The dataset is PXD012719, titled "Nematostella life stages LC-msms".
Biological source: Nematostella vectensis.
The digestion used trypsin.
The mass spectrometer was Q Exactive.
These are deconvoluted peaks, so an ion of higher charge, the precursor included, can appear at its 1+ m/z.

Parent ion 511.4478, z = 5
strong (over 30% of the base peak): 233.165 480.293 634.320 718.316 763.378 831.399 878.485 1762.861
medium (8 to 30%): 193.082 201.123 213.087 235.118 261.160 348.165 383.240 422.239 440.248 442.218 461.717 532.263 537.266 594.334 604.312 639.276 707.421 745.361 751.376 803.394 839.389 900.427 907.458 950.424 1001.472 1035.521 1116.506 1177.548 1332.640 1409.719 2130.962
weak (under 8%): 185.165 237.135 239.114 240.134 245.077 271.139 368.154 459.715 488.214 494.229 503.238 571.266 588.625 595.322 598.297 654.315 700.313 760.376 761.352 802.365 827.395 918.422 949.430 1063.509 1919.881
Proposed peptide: SLKEHEDIKDEIDTHEPDFQK, probability 0.99
Modified residues: none | Elemental formula: C110H169N29O41 | Calculated mass: 2552.2031 Da | Mass error: -0.2 ppm | Explained intensity: 27% | Protein match: Spectrin beta chain (NEMVEDRAFT_v1g165235, A7S1C0) | Residues: 1080-1100 | Neutral mass: 2552.203 Da | Order taken from the database: S1-L2, K3-H5, E6-D7, I8-D10, H15-E16, F19-K21
Annotated peaks:
- 422.239: y(3)
- 537.266: y(4)
- 634.320: y(5)
- 900.427: y(7)
- 1001.472: y(8)
- 1116.506: y(9)
- 201.123: b(2)
- 595.322: b(5)
- 839.389: b(7)
- 598.297: b(10)(2+)
- 442.218: b(11)(3+)
- 827.395: b(14)(2+)
- 1919.881: b(16)
- 745.361: y(6)-H2O
- 440.248: b(4)-H2O
- 654.315: b(11)-NH3(2+)
- 368.154: internal-THE
- 488.214: internal-PDFQ